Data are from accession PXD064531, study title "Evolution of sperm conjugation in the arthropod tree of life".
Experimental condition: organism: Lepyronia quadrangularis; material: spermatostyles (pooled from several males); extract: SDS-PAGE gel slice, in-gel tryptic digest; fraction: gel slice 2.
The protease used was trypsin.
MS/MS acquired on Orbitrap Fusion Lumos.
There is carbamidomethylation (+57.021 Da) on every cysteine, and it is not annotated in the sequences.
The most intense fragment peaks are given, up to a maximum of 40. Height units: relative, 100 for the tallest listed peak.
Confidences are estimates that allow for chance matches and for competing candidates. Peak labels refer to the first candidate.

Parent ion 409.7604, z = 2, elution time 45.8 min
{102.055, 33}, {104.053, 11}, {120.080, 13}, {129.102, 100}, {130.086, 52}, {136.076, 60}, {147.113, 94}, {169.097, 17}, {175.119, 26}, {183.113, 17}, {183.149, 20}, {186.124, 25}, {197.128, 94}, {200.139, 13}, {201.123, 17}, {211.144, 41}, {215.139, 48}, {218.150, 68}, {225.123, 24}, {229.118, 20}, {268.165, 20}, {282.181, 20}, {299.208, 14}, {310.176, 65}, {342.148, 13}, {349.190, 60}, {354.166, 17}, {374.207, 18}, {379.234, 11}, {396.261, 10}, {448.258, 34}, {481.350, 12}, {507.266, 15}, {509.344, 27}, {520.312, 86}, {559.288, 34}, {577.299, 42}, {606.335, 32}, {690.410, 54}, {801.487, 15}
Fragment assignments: nothing assigned
Best match: no confident match
Precursor neutral mass: 817.506 Da